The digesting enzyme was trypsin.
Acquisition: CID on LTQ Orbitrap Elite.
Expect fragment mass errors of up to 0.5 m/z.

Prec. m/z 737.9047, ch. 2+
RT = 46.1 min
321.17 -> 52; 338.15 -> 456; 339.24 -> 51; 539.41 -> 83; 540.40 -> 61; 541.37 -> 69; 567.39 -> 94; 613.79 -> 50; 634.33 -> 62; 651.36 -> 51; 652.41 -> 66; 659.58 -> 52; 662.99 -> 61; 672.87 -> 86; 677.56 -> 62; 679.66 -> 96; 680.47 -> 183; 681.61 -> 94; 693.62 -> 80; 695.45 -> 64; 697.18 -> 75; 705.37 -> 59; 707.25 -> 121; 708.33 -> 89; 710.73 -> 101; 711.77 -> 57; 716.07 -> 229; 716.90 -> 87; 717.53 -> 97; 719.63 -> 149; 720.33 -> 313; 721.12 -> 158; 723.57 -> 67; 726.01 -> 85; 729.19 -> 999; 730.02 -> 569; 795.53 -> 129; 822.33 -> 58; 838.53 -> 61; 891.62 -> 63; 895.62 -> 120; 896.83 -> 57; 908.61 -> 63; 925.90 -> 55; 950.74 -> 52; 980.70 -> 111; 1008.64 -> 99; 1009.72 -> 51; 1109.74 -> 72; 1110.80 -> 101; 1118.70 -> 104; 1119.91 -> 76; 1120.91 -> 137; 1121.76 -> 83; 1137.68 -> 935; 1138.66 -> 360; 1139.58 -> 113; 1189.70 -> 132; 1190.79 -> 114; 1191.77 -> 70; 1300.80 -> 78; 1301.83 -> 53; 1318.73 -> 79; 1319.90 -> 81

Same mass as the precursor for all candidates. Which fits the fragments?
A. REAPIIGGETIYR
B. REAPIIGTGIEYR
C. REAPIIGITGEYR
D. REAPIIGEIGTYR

B fits best. b and y ions that find a matching peak: 12 for A, 14 for B, 12 for C and 11 for D.

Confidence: 99%
Ion assignments: y2-17 321.17 | y2 338.15 | a5 539.41 | b5 567.39 | a6 652.41 | b6 680.47 | b6 M+1 681.61 | parent-18^2 729.19 | y7 795.53 | b8 838.53 | b9 895.62 | y8 908.61 | b10 1008.64 | b10 M+1 1009.72 | a11 1109.74 | y10 1118.70 | b11 1137.68 | b11 M+1 1138.66 | y11 1189.70 | y11 M+1 1190.79 | y12 1318.73 | y12 M+1 1319.90